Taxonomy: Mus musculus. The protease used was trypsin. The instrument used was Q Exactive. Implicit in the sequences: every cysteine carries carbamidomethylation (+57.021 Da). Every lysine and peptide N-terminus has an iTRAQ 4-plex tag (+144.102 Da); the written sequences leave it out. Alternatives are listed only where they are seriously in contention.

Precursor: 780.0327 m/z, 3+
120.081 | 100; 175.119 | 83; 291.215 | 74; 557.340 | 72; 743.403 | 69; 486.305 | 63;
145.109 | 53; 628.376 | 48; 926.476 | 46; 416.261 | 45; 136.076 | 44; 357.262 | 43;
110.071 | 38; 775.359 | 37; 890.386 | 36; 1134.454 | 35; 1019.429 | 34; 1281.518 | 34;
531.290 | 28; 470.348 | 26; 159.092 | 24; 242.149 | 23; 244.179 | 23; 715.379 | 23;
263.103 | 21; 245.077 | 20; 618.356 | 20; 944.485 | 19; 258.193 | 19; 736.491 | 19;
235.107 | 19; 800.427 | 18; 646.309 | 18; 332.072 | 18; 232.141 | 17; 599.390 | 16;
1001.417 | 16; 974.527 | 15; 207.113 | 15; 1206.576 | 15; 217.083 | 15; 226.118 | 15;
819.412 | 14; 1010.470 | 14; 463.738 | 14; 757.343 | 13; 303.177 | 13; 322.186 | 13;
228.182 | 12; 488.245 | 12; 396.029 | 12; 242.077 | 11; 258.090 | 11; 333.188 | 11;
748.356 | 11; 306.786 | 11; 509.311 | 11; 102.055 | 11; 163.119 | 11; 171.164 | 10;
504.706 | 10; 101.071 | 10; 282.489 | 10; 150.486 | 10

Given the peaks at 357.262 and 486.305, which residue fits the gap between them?
For a gap of 129.043, the match is glutamate (E), with residue mass 129.043.

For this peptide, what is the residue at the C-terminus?
Arginine, written R.

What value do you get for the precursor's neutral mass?
Result 2337.076 Da; calc: (m/z − 1.00728) × 3.

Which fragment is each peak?
175.119 y1 +R
303.177 y2 +Q
416.261 y3 +L
531.290 y4 +D
646.309 y5 +D
775.359 y6 +E
890.386 y7 +D
1019.429 y8 +E
1134.454 y9 +D
1281.518 y10 +F
244.179 b1 +V
357.262 b2 +L
486.305 b3 +E
557.340 b4 +A
628.376 b5 +A
743.403 b6 +D
800.427 b7 +G
944.485 b9 +SG
757.343 y6-H2O
1001.417 y8-H2O
926.476 b9-H2O
217.083 int DE-CO
235.107 int FD-CO
242.149 int LQ
245.077 int DE
263.103 int FD
101.071 Imm-Q
102.055 Imm-E
120.081 Imm-F
145.109 whole tag

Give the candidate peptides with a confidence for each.
VLEAADGSGIFDEDEDDLQR, probability 99%

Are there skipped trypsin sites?
Missed sites: 0.

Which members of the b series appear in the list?
b1, b2, b3, b4, b5, b6, b7 and b9.

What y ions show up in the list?
y1, y2, y3, y4, y5, y6, y7, y8, y9 and y10.